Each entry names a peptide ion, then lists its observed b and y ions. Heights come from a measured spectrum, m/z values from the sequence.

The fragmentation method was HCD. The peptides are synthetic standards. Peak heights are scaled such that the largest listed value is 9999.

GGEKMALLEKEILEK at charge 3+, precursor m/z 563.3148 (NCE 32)
  {115.050, 942} <b2>
  {147.113, 6147} <y1>
  {244.093, 616} <b3>
  {276.155, 2597} <y2>
  {344.178, 156} <b7(2+)>
  {372.188, 906} <b4>
  {380.234, 2059} <y6(2+)>
  {389.239, 2408} <y3>
  {400.720, 101} <b8(2+)>
  {444.755, 649} <y7(2+)>
  {501.298, 1970} <y8(2+)>
  {502.324, 2315} <y4>
  {503.228, 1535} <b5>
  {529.289, 141} <b10(2+)>
  {557.840, 746} <y9(2+)>
  {574.265, 5522} <b6>
  {593.358, 1578} <y10(2+)>
  {593.810, 3679} <b11(2+)>
  {631.366, 4917} <y5>
  {650.352, 2468} <b12(2+)>
  {658.878, 3520} <y11(2+)>
  {687.349, 9999} <b7>
  {706.895, 732} <b13(2+)>
  {722.926, 2522} <y12(2+)>
  {759.461, 4253} <y6>
  {771.416, 798} <b14(2+)>
  {787.447, 526} <y13(2+)>
  {800.433, 3918} <b8>
  {888.504, 4367} <y7>
  {929.476, 2390} <b9>
  {1001.588, 1415} <y8>
  {1057.571, 348} <b10>
  {1114.672, 257} <y9>
  {1185.709, 272} <y10>
  {1186.614, 302} <b11>
  {1299.698, 278} <b12>

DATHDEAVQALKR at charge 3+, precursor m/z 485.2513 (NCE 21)
  {175.119, 1141} <y1>
  {187.071, 2614} <b2>
  {208.653, 332} <y3(2+)>
  {244.171, 1529} <y4(2+)>
  {288.119, 1504} <b3>
  {303.214, 1232} <y2>
  {308.200, 4044} <y5(2+)>
  {335.127, 217} <b6(2+)>
  {357.735, 1164} <y6(2+)>
  {370.646, 1440} <b7(2+)>
  {416.298, 2861} <y3>
  {420.180, 2539} <b8(2+)>
  {425.178, 958} <b4>
  {457.775, 1429} <y8(2+)>
  {484.209, 2771} <b9(2+)>
  {487.335, 7589} <y4>
  {515.288, 5341} <y9(2+)>
  {519.728, 1307} <b10(2+)>
  {540.205, 622} <b5>
  {583.817, 9999} <y10(2+)>
  {615.394, 6255} <y5>
  {634.341, 7439} <y11(2+)>
  {669.247, 938} <b6>
  {714.462, 291} <y6>
  {740.285, 7001} <b7>
  {839.353, 3124} <b8>
  {967.412, 351} <b9>
  {1038.449, 445} <b10>
  {1151.533, 244} <b11>

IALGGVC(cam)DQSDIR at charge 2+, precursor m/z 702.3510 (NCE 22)
  {175.119, 603} <y1>
  {185.128, 2405} <b2>
  {288.203, 2256} <y2>
  {298.213, 1243} <b3>
  {355.234, 665} <b4>
  {403.230, 263} <y3>
  {412.255, 374} <b5>
  {447.193, 147} <y7(2+)>
  {490.262, 579} <y4>
  {496.727, 87} <y8(2+)>
  {511.324, 1452} <b6>
  {525.238, 234} <y9(2+)>
  {553.748, 1030} <y10(2+)>
  {610.290, 9999} <y11(2+)>
  {618.321, 536} <y5>
  {645.809, 1759} <y12(2+)>
  {671.354, 313} <b7>
  {733.348, 1006} <y6>
  {786.381, 284} <b8>
  {893.378, 3969} <y7>
  {914.440, 221} <b9>
  {992.447, 790} <y8>
  {1001.472, 119} <b10>
  {1049.468, 1606} <y9>
  {1106.490, 3818} <y10>
  {1116.499, 966} <b11>
  {1219.574, 910} <y11>
  {1229.583, 238} <b12>
  {1290.611, 173} <y12>

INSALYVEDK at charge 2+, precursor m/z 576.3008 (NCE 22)
  {147.113, 713} <y1>
  {228.134, 6772} <b2>
  {262.140, 943} <y2>
  {315.166, 1710} <b3>
  {386.203, 1451} <b4>
  {391.182, 1042} <y3>
  {490.251, 1399} <y4>
  {499.287, 802} <b5>
  {653.314, 4223} <y5>
  {766.398, 4323} <y6>
  {837.435, 1975} <y7>
  {924.467, 9999} <y8>
  {1038.510, 4809} <y9>

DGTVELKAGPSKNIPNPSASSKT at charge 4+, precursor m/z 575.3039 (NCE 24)
  {120.066, 663} <y1>
  {173.056, 1240} <b2>
  {248.160, 345} <y2>
  {274.103, 3628} <b3>
  {335.193, 347} <y3>
  {339.177, 9213} <y7(2+)>
  {373.172, 690} <b4>
  {422.225, 1371} <y4>
  {436.230, 139} <b9(2+)>
  {444.725, 1454} <y9(2+)>
  {476.588, 532} <y14(3+)>
  {493.262, 4321} <y5>
  {495.595, 122} <y15(3+)>
  {501.267, 162} <y10(2+)>
  {502.214, 455} <b5>
  {503.275, 377} <b15(3+)>
  {541.290, 831} <b16(3+)>
  {558.288, 719} <y11(2+)>
  {561.972, 460} <y17(3+)>
  {573.641, 183} <b17(3+)>
  {580.294, 2102} <y6>
  {599.667, 2418} <y18(3+)>
  {602.651, 349} <b18(3+)>
  {615.298, 230} <b6>
  {642.681, 7460} <y19(3+)>
  {649.341, 362} <b13(2+)>
  {665.852, 176} <y13(2+)>
  {675.704, 9999} <y20(3+)>
  {677.346, 5727} <y7>
  {705.883, 1422} <b14(2+)>
  {709.387, 2467} <y21(3+)>
  {714.378, 1197} <y14(2+)>
  {728.394, 723} <y22(3+)>
  {742.889, 517} <y15(2+)>
  {743.393, 469} <b7>
  {754.409, 197} <b15(2+)>
  {778.407, 1212} <y16(2+)>
  {791.389, 412} <y8>
  {811.431, 5551} <b16(2+)>
  {814.430, 201} <b8>
  {871.452, 543} <b9>
  {888.442, 1000} <y9>
  {903.473, 217} <b18(2+)>